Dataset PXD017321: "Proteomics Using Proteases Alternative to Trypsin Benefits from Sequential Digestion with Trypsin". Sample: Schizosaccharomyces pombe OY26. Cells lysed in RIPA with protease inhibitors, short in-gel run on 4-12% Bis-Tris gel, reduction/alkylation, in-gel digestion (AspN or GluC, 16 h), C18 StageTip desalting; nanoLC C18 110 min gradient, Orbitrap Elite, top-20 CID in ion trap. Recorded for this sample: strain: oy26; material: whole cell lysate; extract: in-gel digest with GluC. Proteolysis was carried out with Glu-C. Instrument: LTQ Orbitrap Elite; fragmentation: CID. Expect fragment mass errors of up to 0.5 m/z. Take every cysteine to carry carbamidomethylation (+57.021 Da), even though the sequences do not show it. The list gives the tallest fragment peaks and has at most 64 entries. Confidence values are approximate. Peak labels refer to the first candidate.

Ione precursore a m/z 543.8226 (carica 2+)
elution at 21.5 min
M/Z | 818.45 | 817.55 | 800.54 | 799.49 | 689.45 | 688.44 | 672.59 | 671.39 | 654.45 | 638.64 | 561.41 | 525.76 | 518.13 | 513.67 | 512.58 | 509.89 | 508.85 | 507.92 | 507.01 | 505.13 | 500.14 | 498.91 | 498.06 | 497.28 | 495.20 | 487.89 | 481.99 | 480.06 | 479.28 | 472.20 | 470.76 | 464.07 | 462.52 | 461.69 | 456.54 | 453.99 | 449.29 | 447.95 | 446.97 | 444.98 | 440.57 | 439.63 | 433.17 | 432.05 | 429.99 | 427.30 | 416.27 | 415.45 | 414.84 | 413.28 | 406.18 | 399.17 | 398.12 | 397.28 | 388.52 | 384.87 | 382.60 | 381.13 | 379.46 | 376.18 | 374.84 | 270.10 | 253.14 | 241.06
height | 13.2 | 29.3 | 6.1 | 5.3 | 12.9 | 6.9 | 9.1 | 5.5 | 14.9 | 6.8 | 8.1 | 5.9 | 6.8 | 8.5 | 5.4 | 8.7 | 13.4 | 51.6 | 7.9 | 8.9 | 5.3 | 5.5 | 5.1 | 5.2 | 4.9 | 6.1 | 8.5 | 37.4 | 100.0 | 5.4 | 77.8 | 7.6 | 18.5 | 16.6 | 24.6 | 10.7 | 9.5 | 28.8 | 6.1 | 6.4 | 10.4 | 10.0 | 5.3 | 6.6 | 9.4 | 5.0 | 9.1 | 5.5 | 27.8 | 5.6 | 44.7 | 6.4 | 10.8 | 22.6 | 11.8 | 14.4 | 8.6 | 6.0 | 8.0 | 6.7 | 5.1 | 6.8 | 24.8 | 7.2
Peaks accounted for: y4 = 561.41; y5 = 689.45; y6 = 817.55; b2 = 270.10; b5 = 654.45; b6(2+) = 406.18; b7(2+) = 470.76; y3-17 = 416.27; y5-18 = 671.39; y6-18 = 799.49; y6-17 = 800.54; b2-17 = 253.14; y6 iso1 = 818.45
Call: IRKQKREE, probability 0.99
Modified residues: none | Chemical formula: C45H83N17O14 | Monoisotopic mass: 1085.6305 Da | Explained intensity: 29% | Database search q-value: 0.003 | Order not fixed by the main ion series: I1-R2